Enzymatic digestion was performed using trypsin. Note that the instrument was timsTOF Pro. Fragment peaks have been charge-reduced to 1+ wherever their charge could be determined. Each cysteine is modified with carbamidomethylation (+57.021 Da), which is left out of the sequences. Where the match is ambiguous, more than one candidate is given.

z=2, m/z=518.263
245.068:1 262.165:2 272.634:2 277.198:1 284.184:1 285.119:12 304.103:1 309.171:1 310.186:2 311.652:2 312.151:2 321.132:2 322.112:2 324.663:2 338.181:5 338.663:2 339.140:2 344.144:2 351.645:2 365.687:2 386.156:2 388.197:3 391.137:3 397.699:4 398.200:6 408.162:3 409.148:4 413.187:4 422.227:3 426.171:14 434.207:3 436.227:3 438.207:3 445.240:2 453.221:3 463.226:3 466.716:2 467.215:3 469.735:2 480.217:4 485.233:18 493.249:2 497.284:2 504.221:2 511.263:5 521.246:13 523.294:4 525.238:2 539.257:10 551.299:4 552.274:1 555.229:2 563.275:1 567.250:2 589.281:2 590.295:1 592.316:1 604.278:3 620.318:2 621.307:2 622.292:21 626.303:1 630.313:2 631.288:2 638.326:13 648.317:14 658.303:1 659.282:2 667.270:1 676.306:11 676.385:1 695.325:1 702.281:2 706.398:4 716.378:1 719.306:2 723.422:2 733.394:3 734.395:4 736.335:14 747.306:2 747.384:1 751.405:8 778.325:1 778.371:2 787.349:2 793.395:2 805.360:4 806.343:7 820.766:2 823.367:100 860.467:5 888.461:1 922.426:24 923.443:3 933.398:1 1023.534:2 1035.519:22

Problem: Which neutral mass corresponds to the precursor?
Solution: With 1.00728 as the proton mass, (m/z − 1.00728) × 2 = 1034.511 Da.

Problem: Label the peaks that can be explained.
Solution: y2 = 285.119, y5++ = 311.652, internal-SNH-H2O = 321.132, internal-HSL = 338.181, internal-SNH = 339.140, y3 = 398.200, internal-SNHS = 426.171, b8-NH3++ = 436.227, internal-VSNH = 438.207, y4 = 485.233, a5 = 523.294, b5 = 551.299, y5-H2O = 604.278, b6-H2O = 620.318, b6-NH3 = 621.307, y5 = 622.292, b6 = 638.326, y6-NH3 = 719.306, b7-H2O = 733.394, b7-NH3 = 734.395, y6 = 736.335, b7 = 751.405, y7-H2O = 805.360, y7-NH3 = 806.343, y7 = 823.367, a8 = 860.467, b8 = 888.461, y8 = 922.426, parent = 1035.519

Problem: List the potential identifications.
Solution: {"LVSNHSLHE": 0.99}

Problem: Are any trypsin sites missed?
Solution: No site was missed.